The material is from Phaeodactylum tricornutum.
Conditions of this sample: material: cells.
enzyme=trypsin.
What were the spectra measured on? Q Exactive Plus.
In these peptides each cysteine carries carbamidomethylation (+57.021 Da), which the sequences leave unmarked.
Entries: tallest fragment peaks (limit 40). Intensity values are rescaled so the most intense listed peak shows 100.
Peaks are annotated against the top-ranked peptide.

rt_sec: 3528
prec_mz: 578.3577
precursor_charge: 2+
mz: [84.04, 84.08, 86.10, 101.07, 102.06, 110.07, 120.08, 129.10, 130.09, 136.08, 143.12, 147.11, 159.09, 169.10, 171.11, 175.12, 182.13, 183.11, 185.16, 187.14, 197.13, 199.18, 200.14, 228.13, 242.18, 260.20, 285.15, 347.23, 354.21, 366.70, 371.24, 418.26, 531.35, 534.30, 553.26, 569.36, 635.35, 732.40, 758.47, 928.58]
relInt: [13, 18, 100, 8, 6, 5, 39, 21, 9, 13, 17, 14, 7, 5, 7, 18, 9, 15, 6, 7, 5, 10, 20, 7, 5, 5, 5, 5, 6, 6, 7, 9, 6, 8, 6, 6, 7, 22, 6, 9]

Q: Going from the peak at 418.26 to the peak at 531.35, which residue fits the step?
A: Delta = 113.09; match: leucine or isoleucine (L/I) (residue mass 113.08).

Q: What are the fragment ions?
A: 84.04 (imm(Q-NH3)), 84.08 (imm(K-NH3)), 86.10 (imm(L/I)), 101.07 (a1), 129.10 (y1-H2O), 130.09 (y1-NH3), 143.12 (internal GL-CO), 147.11 (y1), 171.11 (internal GL), 200.14 (a2), 228.13 (b2), 242.18 (y2-H2O), 260.20 (y2), 285.15 (b3), 347.23 (y3), 418.26 (y4), 531.35 (y5), 569.36 (precursor-H2O(2+)), 758.47 (y7), 928.58 (y9)

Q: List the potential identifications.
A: QVGLNLIASLK
Match confidence: 99%
Other possibilities: none close
Looks chimeric with: LLGGAFTPSGVPTYPVR [z=3] - 175.12 (y1), 371.24 (y3), 534.30 (y4), 635.35 (y5), 732.40 (y6)